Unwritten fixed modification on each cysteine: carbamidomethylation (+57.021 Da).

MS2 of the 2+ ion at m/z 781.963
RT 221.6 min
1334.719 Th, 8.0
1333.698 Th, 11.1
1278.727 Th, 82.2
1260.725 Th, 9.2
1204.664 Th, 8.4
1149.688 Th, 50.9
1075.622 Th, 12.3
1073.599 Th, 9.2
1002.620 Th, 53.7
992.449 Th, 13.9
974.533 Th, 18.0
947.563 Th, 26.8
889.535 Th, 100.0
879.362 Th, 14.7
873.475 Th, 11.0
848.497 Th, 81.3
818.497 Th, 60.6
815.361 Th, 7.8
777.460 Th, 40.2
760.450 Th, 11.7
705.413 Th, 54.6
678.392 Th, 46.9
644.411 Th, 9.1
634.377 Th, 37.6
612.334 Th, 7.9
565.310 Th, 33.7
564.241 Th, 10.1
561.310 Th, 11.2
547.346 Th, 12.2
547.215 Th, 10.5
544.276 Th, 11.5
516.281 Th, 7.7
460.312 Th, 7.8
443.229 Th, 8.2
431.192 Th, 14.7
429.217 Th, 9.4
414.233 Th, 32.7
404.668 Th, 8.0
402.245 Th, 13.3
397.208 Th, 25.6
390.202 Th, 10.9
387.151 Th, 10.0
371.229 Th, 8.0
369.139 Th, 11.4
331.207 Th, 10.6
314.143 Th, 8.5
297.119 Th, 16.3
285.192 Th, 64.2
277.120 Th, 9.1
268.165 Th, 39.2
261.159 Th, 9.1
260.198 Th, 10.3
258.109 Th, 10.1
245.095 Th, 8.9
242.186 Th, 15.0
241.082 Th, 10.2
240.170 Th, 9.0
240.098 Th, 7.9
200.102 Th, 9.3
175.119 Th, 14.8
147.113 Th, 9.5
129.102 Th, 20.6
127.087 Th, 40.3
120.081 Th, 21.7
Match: (carb)-LKEFLALASSSLLK, 0.98
Modifications: carbamylation on the N-terminus
Explained intensity: 54%
Bonds covered: 11 of 13
From protein: Nck-associated protein 1 (NCKAP1, Q9Y2A7)
Protein positions: 1055-1068
Order not fixed by the main ion series: L1-K2, S11-L12
Fragment annotation:
1334.719 Th, 8.0 <?>
1333.698 Th, 11.1 <?>
1278.727 Th, 82.2 <y12>
1260.725 Th, 9.2 <y12-H2O>
1204.664 Th, 8.4 <?>
1149.688 Th, 50.9 <y11>
1075.622 Th, 12.3 <?>
1073.599 Th, 9.2 <?>
1002.620 Th, 53.7 <y10>
992.449 Th, 13.9 <?>
974.533 Th, 18.0 <?>
947.563 Th, 26.8 <?>
889.535 Th, 100.0 <y9>
879.362 Th, 14.7 <?>
873.475 Th, 11.0 <?>
848.497 Th, 81.3 <?>
818.497 Th, 60.6 <y8>
815.361 Th, 7.8 <?>
777.460 Th, 40.2 <?>
760.450 Th, 11.7 <?>
705.413 Th, 54.6 <y7>
678.392 Th, 46.9 <?>
644.411 Th, 9.1 <?>
634.377 Th, 37.6 <y6>
612.334 Th, 7.9 <?>
565.310 Th, 33.7 <?>
564.241 Th, 10.1 <?>
561.310 Th, 11.2 <?>
547.346 Th, 12.2 <y5>
547.215 Th, 10.5 <?>
544.276 Th, 11.5 <b4-NH3>
516.281 Th, 7.7 <?>
460.312 Th, 7.8 <y4>
443.229 Th, 8.2 <?>
431.192 Th, 14.7 <?>
429.217 Th, 9.4 <?>
414.233 Th, 32.7 <b3>
404.668 Th, 8.0 <?>
402.245 Th, 13.3 <?>
397.208 Th, 25.6 <b3-NH3>
390.202 Th, 10.9 <int EFL>
387.151 Th, 10.0 <?>
371.229 Th, 8.0 <?>
369.139 Th, 11.4 <?>
331.207 Th, 10.6 <?>
314.143 Th, 8.5 <?>
297.119 Th, 16.3 <?>
285.192 Th, 64.2 <b2>
277.120 Th, 9.1 <int EF>
268.165 Th, 39.2 <b2-NH3>
261.159 Th, 9.1 <int FL>
260.198 Th, 10.3 <y2>
258.109 Th, 10.1 <?>
245.095 Th, 8.9 <?>
242.186 Th, 15.0 <y2-H2O>
241.082 Th, 10.2 <?>
240.170 Th, 9.0 <?>
240.098 Th, 7.9 <?>
200.102 Th, 9.3 <?>
175.119 Th, 14.8 <?>
147.113 Th, 9.5 <y1>
129.102 Th, 20.6 <a1>
127.087 Th, 40.3 <?>
120.081 Th, 21.7 <F immonium>

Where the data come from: Taxon: Homo sapiens. Experimental condition: strain: LoVo. The sample was digested using trypsin. Acquired with HCD fragmentation.